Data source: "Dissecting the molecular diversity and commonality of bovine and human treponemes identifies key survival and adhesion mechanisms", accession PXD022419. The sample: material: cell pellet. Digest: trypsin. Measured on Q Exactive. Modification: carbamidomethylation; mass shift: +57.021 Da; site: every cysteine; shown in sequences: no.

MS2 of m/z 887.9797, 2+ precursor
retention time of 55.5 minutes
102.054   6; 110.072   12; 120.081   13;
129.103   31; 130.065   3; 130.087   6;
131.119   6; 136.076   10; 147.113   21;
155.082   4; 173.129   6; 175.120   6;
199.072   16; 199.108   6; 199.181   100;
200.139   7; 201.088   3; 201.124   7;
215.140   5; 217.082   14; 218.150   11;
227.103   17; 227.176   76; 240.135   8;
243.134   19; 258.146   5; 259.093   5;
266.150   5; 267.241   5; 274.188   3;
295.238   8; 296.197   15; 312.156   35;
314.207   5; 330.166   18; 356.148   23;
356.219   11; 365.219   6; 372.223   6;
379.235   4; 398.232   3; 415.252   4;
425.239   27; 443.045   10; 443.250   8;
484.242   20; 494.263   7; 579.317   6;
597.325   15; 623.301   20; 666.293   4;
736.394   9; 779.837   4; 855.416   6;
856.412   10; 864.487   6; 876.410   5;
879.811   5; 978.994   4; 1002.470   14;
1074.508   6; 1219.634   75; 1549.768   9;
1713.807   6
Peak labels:
y1 +K 147.113
y2 +A 218.150
y3 +F 365.219
y4 +E 494.263
y5 +E 623.301
y6 +I 736.394
y7 +K 864.487
y10 +PEE 1219.634
b2 +LL 227.176
b3 +E 356.219
b4 +S 443.250
y1-H2O 129.103
y1-NH3 130.087
y2-H2O 200.139
y2-NH3 201.124
b4-H2O 425.239
a2 199.181
int ES-H2O 199.072
int PE-CO 199.108
int LE-CO 215.140
int ES 217.082
int PE 227.103
int EK-H2O 240.135
int LE 243.134
int EK 258.146
int EE 259.093
int LES-H2O 312.156
int LES 330.166
int PEE 356.148
int PEEK 484.242
int PEEKI 597.325
imm E 102.054
imm F 120.081
Proposed peptides:
* LLESLPEEKIEEFAK (0.99)
Modifications: none; Elemental formula: C81H131N17O27; Mass error: +2.7 ppm; Share of listed intensity explained: 77%; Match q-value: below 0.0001; Source protein: Uncharacterized protein (FUT82_10830, A0A0B7GVH1); Location: 661-675; Precursor neutral mass: 1773.945 Da